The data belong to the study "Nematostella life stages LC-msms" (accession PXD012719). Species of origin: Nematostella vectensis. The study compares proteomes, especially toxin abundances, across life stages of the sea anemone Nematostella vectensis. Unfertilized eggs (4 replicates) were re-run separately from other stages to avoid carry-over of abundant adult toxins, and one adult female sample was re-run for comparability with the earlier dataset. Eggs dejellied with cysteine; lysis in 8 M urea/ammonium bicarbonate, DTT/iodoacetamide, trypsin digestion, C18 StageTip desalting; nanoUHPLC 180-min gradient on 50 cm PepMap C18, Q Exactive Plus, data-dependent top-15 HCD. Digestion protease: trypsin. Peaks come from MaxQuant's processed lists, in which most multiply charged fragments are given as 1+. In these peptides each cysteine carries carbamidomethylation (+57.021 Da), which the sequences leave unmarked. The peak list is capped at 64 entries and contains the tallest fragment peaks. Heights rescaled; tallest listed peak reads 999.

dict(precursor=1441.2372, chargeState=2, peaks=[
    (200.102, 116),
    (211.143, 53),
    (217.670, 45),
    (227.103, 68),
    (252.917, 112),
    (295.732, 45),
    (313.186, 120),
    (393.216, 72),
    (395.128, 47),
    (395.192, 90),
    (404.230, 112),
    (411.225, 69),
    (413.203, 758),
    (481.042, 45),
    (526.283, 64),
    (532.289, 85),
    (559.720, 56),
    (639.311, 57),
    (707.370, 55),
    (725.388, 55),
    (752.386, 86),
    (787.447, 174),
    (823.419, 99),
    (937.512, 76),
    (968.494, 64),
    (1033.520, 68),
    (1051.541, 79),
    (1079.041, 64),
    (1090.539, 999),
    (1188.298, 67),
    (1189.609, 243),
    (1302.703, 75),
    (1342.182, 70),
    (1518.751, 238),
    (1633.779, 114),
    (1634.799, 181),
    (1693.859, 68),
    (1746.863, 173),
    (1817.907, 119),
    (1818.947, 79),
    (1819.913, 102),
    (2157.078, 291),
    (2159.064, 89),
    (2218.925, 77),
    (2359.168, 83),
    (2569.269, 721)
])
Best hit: QALPLSDPELALDSELVGMDAALQWAK
Certainty: near certain
PTMs: none
Elemental formula: C128H205N31O42S
Calculated mass: 2880.4579 Da
Bonds covered: 15 of 26
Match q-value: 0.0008
Protein match: Peptidase metallopeptidase domain-containing protein (NEMVEDRAFT_v1g32224, A7RJ23)
Measured neutral mass: 2880.460 Da
Residues the ladder does not order: Q1-A2, P4-L5, S6-D7, P8-L10, S14-E15, M19-D20, A21-L23, W25-K27
Annotated peaks: 200.102 = b2, 211.143 = int. LP, 227.103 = int. PE, 313.186 = b3, 393.216 = b4-NH3, 404.230 = y3, 411.225 = int. PELA, 413.203 = int. PLSD, 532.289 = y4, 707.370 = b7-H2O, 725.388 = b7, 787.447 = y7, 1033.520 = y9, 1079.041 = y20++, 1090.539 = y10, 1189.609 = y11, 1302.703 = y12, 1518.751 = y14, 1633.779 = y15, 1746.863 = y16, 1817.907 = y17, 2157.078 = y20, 2359.168 = y22, 2569.269 = y24